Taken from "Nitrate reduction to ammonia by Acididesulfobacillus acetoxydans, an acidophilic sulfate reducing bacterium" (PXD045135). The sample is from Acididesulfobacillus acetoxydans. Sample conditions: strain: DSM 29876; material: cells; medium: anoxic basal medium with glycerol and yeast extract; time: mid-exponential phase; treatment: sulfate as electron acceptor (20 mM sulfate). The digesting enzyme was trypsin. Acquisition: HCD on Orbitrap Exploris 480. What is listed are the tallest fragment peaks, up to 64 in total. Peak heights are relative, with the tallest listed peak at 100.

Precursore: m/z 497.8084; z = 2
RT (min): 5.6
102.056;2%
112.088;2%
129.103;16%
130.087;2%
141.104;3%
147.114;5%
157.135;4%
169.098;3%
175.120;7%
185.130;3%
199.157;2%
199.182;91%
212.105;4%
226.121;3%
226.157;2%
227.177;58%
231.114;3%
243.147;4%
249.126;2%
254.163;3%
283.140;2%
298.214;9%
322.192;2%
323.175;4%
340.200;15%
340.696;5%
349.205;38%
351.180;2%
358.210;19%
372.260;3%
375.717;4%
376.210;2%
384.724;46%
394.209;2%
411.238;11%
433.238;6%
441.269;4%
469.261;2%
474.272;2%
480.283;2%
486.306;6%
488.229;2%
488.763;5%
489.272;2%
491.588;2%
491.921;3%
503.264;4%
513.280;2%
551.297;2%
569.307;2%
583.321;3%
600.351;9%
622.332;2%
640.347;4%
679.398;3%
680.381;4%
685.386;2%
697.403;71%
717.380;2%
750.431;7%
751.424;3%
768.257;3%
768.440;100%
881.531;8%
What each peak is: 147.114 y1, 358.210 y3, 486.306 y4, 600.351 y5, 697.403 y6, 349.205 y6++, 768.440 y7, 384.724 y7++, 881.531 y8, 441.269 y8++, 227.177 b2, 298.214 b3, 129.103 y1-H2O, 130.087 y1-NH3, 243.147 y2-H2O, 340.200 y3-H2O, 583.321 y5-NH3, 680.381 y6-NH3, 340.696 y6-NH3++, 376.210 y7-NH3++, 199.182 a2, 141.104 int. AP-CO, 157.135 int. IA-CO, 169.098 int. AP, 185.130 int. IA, 212.105 int. PN, 226.157 int. KP, 283.140 int. APN, 411.238 int. APNK, 551.297 int. PNKPN
Peptide candidates:
1) LIAPNKPNK [99%]
Molecular formula: C45H79N13O12
Calculated mass: 993.5971 Da
Precursor error: +5.2 ppm
Matched intensity: 85%
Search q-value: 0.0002
Organism: Acididesulfobacillus acetoxydans
Residues the ladder does not order: P7-N8